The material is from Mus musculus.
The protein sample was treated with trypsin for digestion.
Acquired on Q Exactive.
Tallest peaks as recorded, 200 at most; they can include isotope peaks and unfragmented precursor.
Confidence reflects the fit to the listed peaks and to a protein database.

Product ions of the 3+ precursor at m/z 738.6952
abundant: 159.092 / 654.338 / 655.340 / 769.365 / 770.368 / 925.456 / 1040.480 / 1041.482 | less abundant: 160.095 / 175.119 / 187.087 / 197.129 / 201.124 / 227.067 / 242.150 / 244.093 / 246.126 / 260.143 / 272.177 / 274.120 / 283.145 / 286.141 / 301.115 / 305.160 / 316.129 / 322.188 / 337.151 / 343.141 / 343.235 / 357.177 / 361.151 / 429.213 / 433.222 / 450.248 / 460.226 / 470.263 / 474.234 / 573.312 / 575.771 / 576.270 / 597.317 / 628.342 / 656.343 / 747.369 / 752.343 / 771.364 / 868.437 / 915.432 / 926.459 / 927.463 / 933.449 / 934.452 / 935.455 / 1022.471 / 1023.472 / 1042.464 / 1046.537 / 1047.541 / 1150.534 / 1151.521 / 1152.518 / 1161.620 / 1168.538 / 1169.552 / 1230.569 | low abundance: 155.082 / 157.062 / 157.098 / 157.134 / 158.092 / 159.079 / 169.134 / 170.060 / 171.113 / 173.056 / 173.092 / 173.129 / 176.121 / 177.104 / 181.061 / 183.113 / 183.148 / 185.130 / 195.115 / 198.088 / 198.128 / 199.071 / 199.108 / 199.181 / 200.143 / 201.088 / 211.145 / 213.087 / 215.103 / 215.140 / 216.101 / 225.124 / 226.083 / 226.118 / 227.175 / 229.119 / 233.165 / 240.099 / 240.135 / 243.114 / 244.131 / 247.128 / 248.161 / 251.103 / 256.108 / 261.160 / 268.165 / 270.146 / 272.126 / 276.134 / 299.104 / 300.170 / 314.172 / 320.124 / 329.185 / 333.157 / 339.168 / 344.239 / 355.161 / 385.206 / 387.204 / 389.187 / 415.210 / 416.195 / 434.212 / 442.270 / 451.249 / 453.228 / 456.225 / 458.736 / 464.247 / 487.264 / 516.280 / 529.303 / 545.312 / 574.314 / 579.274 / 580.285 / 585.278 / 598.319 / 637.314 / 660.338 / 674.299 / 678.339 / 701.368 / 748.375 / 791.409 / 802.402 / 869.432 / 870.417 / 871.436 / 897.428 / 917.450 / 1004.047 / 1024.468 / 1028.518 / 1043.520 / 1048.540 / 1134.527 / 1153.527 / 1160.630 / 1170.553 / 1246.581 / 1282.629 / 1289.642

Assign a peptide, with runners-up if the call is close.
MKEALSSWLQDGVDGFQFR, 99%

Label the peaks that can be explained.
ion	m/z
y1 +R	175.119
y2 +F	322.188
y3 +Q	450.248
y4 +F	597.317
y5 +G	654.338
y6 +D	769.365
y7 +V	868.437
y8 +G	925.456
y9 +D	1040.480
y10 +Q	1168.538
b2 +MK	260.143
b3 +E	389.187
b4 +A	460.226
b5 +L	573.312
b6 +S	660.338
b7 +S	747.369
b8 +W	933.449
b9 +L	1046.537
y1-NH3	158.092
y2-NH3	305.160
y3-NH3	433.222
y4-NH3	580.285
y5-NH3	637.314
y6-NH3	752.343
y9-H2O	1022.471
y10-H2O	1150.534
y10-NH3	1151.521
y10-H2O++	575.771
b2-NH3	243.114
b8-H2O	915.432
b9-H2O	1028.518
a5	545.312
internal GV	157.098
internal AL-CO	157.134
internal DG	173.056
internal EA-CO	173.092
internal LS-CO	173.129
internal LS-H2O	183.113
internal AL	185.130
internal EA	201.088
internal LS	201.124
internal VD	215.103
internal LQ	242.150
internal QD	244.093
internal SW-CO	246.126
internal SW-H2O	256.108
internal DGV	272.126
internal WL-CO	272.177
internal SW	274.120
internal FQ	276.134
internal WL	300.170
internal QDG	301.115
internal EAL	314.172
internal DGF	320.124
internal KEA	329.185
internal GFQ	333.157
internal SSW-H2O	343.141
internal LQD	357.177
internal SSW	361.151
internal SWL	387.204
internal KEAL	442.270
internal LSSW	474.234
W immonium	159.092
W immonium iso1	160.095
y1 iso1	176.121
internal SW-CO iso1	247.128
y3 iso1	451.249
b5 iso1	574.314
y10-H2O++ iso1	576.270
y4 iso1	598.319
y5 iso1	655.340
y5 iso2	656.343
b7 iso1	748.375
y6 iso1	770.368
y8 iso1	926.459
y8 iso2	927.463
b8 iso1	934.452
b8 iso2	935.455
y9-H2O iso1	1023.472
y9-H2O iso2	1024.468
y9 iso1	1041.482
b9 iso1	1047.541
b9 iso2	1048.540
y10-NH3 iso1	1152.518
y10-NH3 iso2	1153.527
y10 iso1	1169.552
y10 iso2	1170.553

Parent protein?
Amino acid transporter heavy chain SLC3A2 (Slc3a2, P10852), residues 224 to 242.

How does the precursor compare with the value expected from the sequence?
The theoretical m/z is 738.6931, which gives an error of +2.8 ppm.

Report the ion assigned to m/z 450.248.
That peak, m/z 450.248, is y3: the last 3 residues (QFR), charge 1+.

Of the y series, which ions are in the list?
y1, y2, y3, y4, y5, y6, y7, y8, y9 and y10.